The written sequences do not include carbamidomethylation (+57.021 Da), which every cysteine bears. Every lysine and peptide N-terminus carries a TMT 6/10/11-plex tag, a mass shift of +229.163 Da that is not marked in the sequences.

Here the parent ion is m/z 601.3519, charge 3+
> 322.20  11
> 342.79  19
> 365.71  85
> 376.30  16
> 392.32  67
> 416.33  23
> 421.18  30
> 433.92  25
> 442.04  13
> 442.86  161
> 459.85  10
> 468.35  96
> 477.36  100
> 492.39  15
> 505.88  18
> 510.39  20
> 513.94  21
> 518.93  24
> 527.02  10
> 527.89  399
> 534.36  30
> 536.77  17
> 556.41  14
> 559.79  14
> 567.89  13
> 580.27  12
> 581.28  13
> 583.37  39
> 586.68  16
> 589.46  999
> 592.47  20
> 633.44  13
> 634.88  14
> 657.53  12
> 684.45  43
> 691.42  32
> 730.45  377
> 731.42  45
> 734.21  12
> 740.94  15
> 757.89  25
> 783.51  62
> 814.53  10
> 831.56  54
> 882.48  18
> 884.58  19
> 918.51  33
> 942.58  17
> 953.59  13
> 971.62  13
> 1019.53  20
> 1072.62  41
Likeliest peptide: LNVQVTSTPVIVM[Oxidation]R
Estimated confidence: 0.99
Other possibilities: none in contention
Mods: oxidation on M13; Calculated monoisotopic mass: 1801.0334 Da; Precursor mass error: +0.2 ppm; Intensity explained: 48%; Backbone bonds with an ion: 7 of 13; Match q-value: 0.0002; Protein's organism: Homo sapiens; Observed mass: 1801.034 Da; Stretches of unproven order: L1-Q4, P9-V10, V12-R14
Labelled peaks: 365.71 -> y6++; 416.33 -> y7++; 421.18 -> y3; 442.86 -> b6++; 477.36 -> b7-H2O++; 527.89 -> b8-H2O++; 534.36 -> y4; 684.45 -> b4; 691.42 -> b11++; 730.45 -> y6; 731.42 -> y6 isotope; 783.51 -> b5; 831.56 -> y7; 918.51 -> y8; 971.62 -> b7; 1019.53 -> y9; 1072.62 -> b8

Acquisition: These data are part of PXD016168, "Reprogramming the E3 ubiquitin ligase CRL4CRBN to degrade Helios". The biological material was derived from Homo sapiens. Recorded for this sample: run type: fraction series; strain: Jurkat; material: cells; health: T-cell acute lymphoblastic leukemia cell line; time: 4 hours; tmt channels: vehicle (DMSO) x3, ALV1 1 µM, ALV2 1 µM; fraction: 9. Peptides were produced with trypsin as the protease. Instrument: Orbitrap Fusion Lumos, CID. Fragment masses are of low resolution, good to about 0.5 m/z.